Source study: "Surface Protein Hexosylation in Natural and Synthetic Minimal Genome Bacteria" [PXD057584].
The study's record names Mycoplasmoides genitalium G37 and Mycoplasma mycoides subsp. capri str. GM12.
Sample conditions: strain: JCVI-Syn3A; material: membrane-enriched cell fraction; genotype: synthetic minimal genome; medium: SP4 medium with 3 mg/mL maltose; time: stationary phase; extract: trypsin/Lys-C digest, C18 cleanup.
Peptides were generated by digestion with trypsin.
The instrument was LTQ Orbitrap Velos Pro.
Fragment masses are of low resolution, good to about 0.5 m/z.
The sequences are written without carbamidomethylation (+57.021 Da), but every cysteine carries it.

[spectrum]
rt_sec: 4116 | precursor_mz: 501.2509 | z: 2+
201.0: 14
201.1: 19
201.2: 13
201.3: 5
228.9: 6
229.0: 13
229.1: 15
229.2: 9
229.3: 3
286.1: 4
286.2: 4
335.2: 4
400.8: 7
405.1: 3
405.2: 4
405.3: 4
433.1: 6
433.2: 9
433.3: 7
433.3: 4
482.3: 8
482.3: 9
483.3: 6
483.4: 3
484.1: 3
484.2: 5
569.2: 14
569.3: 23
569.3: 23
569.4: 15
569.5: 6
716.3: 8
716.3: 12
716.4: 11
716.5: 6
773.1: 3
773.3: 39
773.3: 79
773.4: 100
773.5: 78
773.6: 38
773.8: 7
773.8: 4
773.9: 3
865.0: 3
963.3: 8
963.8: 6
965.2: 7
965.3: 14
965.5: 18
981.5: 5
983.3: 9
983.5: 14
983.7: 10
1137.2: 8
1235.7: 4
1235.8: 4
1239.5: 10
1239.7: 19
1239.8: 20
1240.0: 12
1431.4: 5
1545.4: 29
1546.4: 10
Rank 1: DLGFSFSTK, probability 90%
Modifications: none
Monoisotopic mass: 1000.4866 Da
Precursor mass error: +0.7 ppm
Explained intensity: 23%
Precursor neutral mass: 1000.487 Da
Order not fixed by the main ion series: D1-L2, S7-K9
Annotated peaks: y3 = 335.2, y4 = 482.3, y5 = 569.3, y6 = 716.3, y7 = 773.4, b2 = 229.1, b3 = 286.1, b4 = 433.2, a2 = 201.1, a4 = 405.2